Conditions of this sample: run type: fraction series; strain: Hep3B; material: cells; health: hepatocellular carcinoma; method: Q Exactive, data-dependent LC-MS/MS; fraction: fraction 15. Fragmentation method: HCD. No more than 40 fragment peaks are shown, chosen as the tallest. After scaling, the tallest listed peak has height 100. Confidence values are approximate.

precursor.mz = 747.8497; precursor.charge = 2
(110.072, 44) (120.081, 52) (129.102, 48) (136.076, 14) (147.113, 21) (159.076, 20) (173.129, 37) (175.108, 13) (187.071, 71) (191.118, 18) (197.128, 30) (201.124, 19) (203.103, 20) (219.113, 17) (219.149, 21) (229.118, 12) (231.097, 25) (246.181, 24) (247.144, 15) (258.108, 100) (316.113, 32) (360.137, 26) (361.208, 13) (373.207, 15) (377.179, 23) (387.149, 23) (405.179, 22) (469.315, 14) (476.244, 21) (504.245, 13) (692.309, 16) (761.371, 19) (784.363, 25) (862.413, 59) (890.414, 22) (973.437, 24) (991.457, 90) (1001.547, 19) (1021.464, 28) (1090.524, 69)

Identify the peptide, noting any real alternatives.
GEAFVELGSEDDVK (confidence 99%)

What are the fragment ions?
- y1, 147.11
- y2, 246.18
- y3, 361.21
- y6, 692.31
- y8, 862.41
- y9, 991.46
- y10, 1090.52
- b2, 187.07
- b3, 258.11
- b4, 405.18
- b5, 504.25
- y1-H2O, 129.10
- a2, 159.08
- a4, 377.18
- int. AF-CO, 191.12
- int. VE-CO, 201.12
- int. AF, 219.11
- int. FV-CO, 219.15
- int. VE, 229.12
- int. FV, 247.14
- imm. F, 120.08

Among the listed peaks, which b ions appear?
b2, b3, b4 and b5.

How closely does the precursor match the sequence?
By calculation the m/z is 747.8516, which means an error of -2.5 ppm.

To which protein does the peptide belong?
Heterogeneous nuclear ribonucleoprotein F (HNRNPF, P52597), residues 55 to 68.

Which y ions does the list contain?
y1, y2, y3, y6, y8, y9 and y10.